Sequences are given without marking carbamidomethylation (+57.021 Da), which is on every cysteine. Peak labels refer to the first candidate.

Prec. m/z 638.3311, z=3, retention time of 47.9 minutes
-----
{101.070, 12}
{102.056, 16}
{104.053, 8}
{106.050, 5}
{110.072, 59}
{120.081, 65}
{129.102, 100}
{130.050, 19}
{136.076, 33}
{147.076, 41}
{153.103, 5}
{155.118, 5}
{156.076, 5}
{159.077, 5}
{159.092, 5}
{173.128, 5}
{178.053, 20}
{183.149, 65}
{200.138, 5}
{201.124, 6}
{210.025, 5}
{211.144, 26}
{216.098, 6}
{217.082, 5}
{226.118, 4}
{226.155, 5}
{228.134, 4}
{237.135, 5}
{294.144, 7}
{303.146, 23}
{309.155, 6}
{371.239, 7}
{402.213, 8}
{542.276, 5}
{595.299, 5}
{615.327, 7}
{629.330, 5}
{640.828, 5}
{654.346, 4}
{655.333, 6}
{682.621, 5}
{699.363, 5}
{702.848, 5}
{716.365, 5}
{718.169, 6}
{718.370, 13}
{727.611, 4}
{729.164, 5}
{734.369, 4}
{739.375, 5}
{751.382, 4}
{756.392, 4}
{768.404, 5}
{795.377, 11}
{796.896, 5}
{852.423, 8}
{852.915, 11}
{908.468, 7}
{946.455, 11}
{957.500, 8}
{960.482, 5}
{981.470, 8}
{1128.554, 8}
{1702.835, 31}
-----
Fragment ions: 183.15 -> a2+; 120.08 -> immonium F; 110.07 -> immonium H; 1702.84 -> y15+; 211.14 -> b2+; 303.15 -> y2+; 102.06 -> immonium E; 101.07 -> immonium Q; 946.46 -> y8+; 795.38 -> y14++; 402.21 -> y3+; 1128.55 -> y10-NH3+; 908.47 -> y16++; 768.40 -> b7+; 756.39 -> b14++
Best hit: PILNSNEAKTVQTDVHF
Conf.: 90%
Modified residues: none | Elemental formula: C84H133N23O28 | Theoretical neutral mass: 1911.9690 Da | Mass error: +1.3 ppm | Share of listed intensity explained: 43% | Backbone bonds with an ion: 7 of 16 | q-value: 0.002 | Neutral mass: 1911.971 Da | Residues whose order the peaks leave open: N4-E7, A8-K9, T10-D14, H16-F17

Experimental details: The sample under study is from Mus musculus. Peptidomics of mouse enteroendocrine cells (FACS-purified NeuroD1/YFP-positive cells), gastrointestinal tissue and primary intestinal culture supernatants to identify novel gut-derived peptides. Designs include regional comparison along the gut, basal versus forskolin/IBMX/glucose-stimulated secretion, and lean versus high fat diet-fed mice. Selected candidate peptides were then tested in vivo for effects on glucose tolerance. No enzymatic digestion preceded the measurement of these peptides. Spectrometer: Q Exactive.